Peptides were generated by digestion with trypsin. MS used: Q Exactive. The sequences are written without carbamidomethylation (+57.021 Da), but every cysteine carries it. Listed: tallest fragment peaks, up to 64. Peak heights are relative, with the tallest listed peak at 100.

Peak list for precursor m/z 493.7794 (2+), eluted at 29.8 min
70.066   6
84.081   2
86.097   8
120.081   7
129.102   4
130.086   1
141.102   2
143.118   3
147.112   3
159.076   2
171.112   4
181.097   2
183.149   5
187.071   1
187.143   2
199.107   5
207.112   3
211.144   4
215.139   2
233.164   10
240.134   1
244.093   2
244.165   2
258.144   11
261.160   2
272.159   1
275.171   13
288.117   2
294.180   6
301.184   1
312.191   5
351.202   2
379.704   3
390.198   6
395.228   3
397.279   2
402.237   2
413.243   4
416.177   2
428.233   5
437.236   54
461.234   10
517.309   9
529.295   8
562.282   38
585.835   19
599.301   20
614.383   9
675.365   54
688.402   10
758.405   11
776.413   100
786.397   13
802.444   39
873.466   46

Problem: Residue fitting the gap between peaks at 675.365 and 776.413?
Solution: The gap is 101.048, which matches threonine (T), residue mass 101.048.

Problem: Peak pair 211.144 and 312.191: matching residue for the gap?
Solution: That is a gap of 101.047, so it matches threonine (T) (residue mass 101.048).

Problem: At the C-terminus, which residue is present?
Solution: The residue is lysine (K).

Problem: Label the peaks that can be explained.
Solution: Imm-P 70.066; Imm-K-NH3 84.081; Imm-L/I 86.097; y1-H2O 129.102; y1-NH3 130.086; y1 147.112; int(AD-CO) 159.076; int(PT-CO) 171.112; int(PT-H2O) 181.097; a2 183.149; int(AD) 187.071; int(TL-CO) 187.143; int(PT) 199.107; b2 211.144; int(TL) 215.139; int(DQ) 244.093; y2-NH3 258.144; y2 275.171; int(TAD) 288.117; b3-H2O 294.180; b3 312.191; y7-H2O^2 379.704; y3 390.198; int(TADQ) 416.177; y8-H2O^2 428.233; y8^2 437.236; y4 461.234; y5 562.282; int(PTLTAD) 599.301; y6 675.365; y7-H2O 758.405; y7 776.413; y8 873.466

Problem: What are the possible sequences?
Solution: LPTLTADQK (very high, 99%)

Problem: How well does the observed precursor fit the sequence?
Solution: Error -0.2 ppm vs. calculated m/z 493.7795.

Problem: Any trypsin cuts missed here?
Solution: None were missed.